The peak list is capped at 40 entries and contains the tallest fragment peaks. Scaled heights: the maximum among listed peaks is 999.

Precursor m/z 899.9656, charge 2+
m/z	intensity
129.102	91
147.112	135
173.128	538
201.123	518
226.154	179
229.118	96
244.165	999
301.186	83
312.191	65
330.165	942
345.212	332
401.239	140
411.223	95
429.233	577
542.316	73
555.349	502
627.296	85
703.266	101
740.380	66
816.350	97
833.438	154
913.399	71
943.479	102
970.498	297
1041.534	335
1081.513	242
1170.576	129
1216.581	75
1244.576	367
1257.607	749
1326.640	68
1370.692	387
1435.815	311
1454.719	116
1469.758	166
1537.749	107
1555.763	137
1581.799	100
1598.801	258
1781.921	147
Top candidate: SIEVISEAHDYPITPK (confidence 99%)
Molecular formula: C81H127N19O27
Theoretical neutral mass: 1797.9149 Da
Share of listed intensity explained: 88%
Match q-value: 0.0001
Source protein: Asparagine--tRNA ligase (asnS, P67571)
Residues: 91-106
Taxon: Staphylococcus aureus
Neutral mass: 1797.917 Da
Order taken from the database: S1-I2, P12-I13
Peak labels:
147.11 y1 +K
244.17 y2 +P
345.21 y3 +T
555.35 y5 +PI
833.44 y7 +DY
970.50 y8 +H
1041.53 y9 +A
1170.58 y10 +E
1257.61 y11 +S
1370.69 y12 +I
1469.76 y13 +V
1598.80 y14 +E
201.12 b2 +SI
330.17 b3 +E
429.23 b4 +V
542.32 b5 +I
1081.51 b10
1244.58 b11 +Y
1454.72 b13 +PI
1555.76 b14 +T
129.10 y1-H2O
226.15 y2-H2O
411.22 b4-H2O
740.38 b7-H2O
1537.75 b14-H2O
173.13 a2
401.24 a4
1216.58 a11
229.12 int EV
312.19 int PIT

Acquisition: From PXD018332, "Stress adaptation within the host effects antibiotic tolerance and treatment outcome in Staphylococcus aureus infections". Sample source (organism): Staphylococcus aureus. The study asks how host-mediated stress (acidic pH, neutrophils, murine abscesses) and antibiotic treatment promote antibiotic-tolerant persisters in Staphylococcus aureus. Proteomics of insoluble protein fractions was used to link protein aggregation with dormancy and regrowth. The sample: extract: insoluble protein fraction, trypsin digest. The digest was prepared with trypsin. Spectra from Q Exactive.